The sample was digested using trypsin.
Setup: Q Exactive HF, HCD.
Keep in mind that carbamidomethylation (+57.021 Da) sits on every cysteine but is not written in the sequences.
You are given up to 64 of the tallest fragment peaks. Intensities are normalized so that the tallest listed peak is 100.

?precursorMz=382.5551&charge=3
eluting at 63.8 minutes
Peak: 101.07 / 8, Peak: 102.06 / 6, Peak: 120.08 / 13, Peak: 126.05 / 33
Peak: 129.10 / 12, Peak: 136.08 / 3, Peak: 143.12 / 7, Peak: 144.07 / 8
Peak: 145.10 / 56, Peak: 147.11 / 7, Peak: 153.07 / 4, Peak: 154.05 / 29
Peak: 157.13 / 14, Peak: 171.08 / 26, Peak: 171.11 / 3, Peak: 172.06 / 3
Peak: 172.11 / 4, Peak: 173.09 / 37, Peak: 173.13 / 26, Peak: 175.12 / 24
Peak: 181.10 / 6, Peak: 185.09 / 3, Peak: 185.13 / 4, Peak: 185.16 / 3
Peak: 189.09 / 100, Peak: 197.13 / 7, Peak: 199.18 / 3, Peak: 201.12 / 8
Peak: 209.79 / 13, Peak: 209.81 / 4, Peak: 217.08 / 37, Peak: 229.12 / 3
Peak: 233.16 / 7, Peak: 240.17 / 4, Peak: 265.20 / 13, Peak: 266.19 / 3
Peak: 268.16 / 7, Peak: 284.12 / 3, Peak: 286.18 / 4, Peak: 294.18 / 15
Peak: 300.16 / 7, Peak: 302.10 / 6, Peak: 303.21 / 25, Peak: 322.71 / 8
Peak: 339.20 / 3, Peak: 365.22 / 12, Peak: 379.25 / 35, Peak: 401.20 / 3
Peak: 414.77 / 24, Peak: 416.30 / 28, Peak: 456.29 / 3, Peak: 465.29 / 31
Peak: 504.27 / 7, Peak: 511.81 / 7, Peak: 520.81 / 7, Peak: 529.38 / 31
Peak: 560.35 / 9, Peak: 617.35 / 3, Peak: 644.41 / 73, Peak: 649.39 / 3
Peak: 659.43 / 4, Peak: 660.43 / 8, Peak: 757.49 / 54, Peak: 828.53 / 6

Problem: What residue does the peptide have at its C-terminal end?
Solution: Arginine, i.e. R.

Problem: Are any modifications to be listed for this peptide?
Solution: None.

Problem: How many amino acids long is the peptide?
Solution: Residue count: 10.

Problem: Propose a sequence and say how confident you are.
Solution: SETALDLIKR (99%)

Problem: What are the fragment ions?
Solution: 175.12 (y1); 303.21 (y2); 416.30 (y3); 529.38 (y4); 265.20 (y4^2); 644.41 (y5); 322.71 (y5^2); 757.49 (y6); 379.25 (y6^2); 828.53 (y7); 414.77 (y7^2); 465.29 (y8^2); 217.08 (b2); 456.29 (y8-H2O^2); 520.81 (y9-H2O^2); 189.09 (a2); 145.10 (int(TA-CO)); 157.13 (int(AL-CO)); 173.09 (int(TA)); 185.13 (int(AL)); 201.12 (int(LD-CO)); 229.12 (int(LD)); 268.16 (int(TAL-H2O)); 286.18 (int(TAL)); 300.16 (int(ALD)); 401.20 (int(TALD)); 102.06 (immonium E)

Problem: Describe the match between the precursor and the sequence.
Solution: Taking 382.5557 as the calculated m/z, the error equals -1.5 ppm.

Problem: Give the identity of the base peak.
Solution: The ion observed at m/z 189.09 is a2. It represents the first 2 residues (SE), charge 1+, minus CO.